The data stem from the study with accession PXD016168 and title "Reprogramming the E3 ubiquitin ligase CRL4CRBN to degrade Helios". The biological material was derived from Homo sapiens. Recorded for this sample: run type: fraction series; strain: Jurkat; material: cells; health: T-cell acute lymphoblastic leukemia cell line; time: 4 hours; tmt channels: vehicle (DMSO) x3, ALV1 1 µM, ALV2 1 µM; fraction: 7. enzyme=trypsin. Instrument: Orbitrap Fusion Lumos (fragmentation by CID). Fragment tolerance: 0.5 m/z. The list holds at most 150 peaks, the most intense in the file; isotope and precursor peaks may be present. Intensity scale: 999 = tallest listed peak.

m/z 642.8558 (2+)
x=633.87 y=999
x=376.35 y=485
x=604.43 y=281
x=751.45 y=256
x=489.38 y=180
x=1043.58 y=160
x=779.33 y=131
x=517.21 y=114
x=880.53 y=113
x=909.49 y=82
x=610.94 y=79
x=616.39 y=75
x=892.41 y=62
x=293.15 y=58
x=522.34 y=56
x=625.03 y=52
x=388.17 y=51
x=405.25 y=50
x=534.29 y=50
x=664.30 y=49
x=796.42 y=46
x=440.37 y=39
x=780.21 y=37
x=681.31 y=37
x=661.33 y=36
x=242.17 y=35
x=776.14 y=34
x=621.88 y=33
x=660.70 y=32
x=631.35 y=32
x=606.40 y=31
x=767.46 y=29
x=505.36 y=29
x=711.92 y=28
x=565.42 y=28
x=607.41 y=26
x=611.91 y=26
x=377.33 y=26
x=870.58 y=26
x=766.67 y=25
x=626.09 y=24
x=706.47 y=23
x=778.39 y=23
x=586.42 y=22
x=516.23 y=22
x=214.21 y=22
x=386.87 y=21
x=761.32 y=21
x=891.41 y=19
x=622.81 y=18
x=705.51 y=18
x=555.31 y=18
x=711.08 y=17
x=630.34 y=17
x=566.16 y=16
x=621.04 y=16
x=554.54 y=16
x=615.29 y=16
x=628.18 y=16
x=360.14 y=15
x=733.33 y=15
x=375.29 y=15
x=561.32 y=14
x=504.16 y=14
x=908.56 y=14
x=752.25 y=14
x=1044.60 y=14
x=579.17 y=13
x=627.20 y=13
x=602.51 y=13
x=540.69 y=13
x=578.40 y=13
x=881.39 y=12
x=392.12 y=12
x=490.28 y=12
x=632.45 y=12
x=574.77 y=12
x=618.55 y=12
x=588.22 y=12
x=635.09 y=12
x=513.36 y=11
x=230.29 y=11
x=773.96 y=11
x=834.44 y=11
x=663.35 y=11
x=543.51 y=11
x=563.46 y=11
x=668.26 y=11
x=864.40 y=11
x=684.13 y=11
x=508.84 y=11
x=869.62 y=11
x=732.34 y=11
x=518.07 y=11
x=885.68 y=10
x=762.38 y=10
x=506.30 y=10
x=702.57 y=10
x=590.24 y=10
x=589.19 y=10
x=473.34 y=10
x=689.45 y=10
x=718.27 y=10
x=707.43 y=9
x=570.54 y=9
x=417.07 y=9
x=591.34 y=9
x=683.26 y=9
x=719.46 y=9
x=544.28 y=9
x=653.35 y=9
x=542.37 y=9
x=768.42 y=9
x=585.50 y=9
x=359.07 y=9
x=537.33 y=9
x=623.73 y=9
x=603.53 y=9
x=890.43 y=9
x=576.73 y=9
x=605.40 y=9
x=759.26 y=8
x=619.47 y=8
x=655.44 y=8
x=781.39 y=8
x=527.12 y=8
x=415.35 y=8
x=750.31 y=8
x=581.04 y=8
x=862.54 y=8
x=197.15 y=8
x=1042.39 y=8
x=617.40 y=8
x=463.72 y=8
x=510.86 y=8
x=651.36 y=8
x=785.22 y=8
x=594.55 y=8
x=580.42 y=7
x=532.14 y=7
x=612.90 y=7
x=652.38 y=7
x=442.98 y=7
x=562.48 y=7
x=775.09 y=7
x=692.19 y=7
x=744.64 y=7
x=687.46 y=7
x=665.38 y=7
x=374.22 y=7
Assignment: QLYEFDIK[TMT6plex] 0.99
Calculated mass: 1283.6964 Da; Precursor mass error: +0.5 ppm; Matched intensity: 65%; Backbone bonds with an ion: 6 of 7; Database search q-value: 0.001; From protein: N-acetylglucosamine-6-sulfatase (GNS, P15586); Residues: 342-349; Residues the ladder does not order: Q1-L2
Peaks accounted for: a2 = 214.21 | b2 = 242.17 | y1 = 376.35 | b3-NH3 = 388.17 | b3 = 405.25 | y2 = 489.38 | y2 isotope = 490.28 | b4-H2O = 516.23 | b4-NH3 = 517.21 | b4-NH3 isotope = 518.07 | y6++ = 522.34 | b4 = 534.29 | y3-H2O = 586.42 | y3 = 604.43 | y3 isotope = 605.40 | parent-H2O++ = 633.87 | b5-NH3 = 664.30 | b5-NH3 isotope = 665.38 | b5 = 681.31 | y4 = 751.45 | b6-H2O = 778.39 | b6-NH3 = 779.33 | b6-NH3 isotope = 780.21 | b6 = 796.42 | y5 = 880.53 | y5 isotope = 881.39 | b7-NH3 = 892.41 | b7 = 909.49 | y6 = 1043.58 | y6 isotope = 1044.60